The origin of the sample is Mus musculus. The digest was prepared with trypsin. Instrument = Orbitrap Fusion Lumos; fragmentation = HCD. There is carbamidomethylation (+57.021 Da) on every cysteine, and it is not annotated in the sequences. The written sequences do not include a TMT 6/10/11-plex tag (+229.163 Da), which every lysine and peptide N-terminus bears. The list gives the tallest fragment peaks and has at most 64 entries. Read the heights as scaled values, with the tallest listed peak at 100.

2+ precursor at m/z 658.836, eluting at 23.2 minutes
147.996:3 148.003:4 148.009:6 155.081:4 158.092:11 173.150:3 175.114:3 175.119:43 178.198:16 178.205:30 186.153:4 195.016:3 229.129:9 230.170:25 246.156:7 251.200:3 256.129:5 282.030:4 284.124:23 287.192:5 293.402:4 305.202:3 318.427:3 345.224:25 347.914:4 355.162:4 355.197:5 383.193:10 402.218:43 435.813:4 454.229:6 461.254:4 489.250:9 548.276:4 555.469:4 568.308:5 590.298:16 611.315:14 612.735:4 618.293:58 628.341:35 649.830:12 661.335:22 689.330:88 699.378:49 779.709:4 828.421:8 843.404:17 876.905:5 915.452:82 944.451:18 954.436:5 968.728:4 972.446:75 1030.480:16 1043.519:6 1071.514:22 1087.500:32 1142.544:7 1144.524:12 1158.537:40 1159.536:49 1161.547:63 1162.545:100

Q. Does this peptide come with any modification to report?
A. Modifications to report: none.

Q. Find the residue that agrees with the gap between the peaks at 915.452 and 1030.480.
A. Taking the difference yields 115.028, in agreement with aspartate (D), residue mass 115.027.

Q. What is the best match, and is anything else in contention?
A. GDSEAPGEVAR
Confidence in the match: confident

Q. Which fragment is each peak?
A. 155.081 = int PG, 158.092 = y1-NH3, 175.119 = y1, 229.129 = y2-NH3, 230.170 = tag ion, 246.156 = y2, 284.124 = int PGE, 287.192 = b1, 345.224 = y3, 355.162 = int EAPG, 383.193 = int PGEV, 402.218 = b2, 454.229 = int PGEVA, 461.254 = a3, 489.250 = b3, 590.298 = a4, 611.315 = y6-NH3, 618.293 = b4, 628.341 = y6, 649.830 = precursor-H2O 2+, 661.335 = a5, 689.330 = b5, 699.378 = y7, 828.421 = y8, 843.404 = b7, 915.452 = y9, 944.451 = a8, 954.436 = b8-H2O, 972.446 = b8, 1030.480 = y10, 1043.519 = a9, 1071.514 = b9, 1142.544 = b10

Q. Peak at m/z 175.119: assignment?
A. The identity of the m/z 175.119 peak is y1: the last residue (R), charge 1+.